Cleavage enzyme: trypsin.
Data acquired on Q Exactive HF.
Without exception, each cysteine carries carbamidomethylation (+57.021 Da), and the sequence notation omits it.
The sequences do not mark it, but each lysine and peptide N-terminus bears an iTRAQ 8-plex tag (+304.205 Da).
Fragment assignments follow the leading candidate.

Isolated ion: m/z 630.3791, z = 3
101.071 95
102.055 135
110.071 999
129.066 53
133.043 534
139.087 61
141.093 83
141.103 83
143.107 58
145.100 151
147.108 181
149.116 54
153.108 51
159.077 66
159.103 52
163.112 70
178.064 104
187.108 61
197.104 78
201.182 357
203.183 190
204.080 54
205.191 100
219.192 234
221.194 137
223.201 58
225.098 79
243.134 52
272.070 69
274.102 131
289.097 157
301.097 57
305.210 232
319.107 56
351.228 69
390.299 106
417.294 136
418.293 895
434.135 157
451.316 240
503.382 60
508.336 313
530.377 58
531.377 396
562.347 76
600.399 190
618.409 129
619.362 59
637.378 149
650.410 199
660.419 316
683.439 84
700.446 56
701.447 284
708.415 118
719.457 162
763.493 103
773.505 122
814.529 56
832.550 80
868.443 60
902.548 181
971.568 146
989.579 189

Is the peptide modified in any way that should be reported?
No reportable modification.

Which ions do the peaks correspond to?
451.316 y(1)
650.410 y(3)
763.493 y(4)
418.293 b(1)
531.377 b(2)
660.419 b(3)
773.505 b(4)
902.548 b(5)
989.579 b(6)
562.347 y(2)-NH3
971.568 b(6)-H2O
390.299 a(1)
503.382 a(2)
101.071 imm(Q)
102.055 imm(E)
110.071 imm(H)
305.210 tag ion

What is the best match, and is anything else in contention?
  ILELESHLAQK (0.99)
Likely interfering peptide: LLSTLCSADVCQCAEGK (4+), giving y(2) 508.336, b(3) 618.409, y(3) 637.378, y(4) 708.415, b(4) 719.457, y(5) 868.443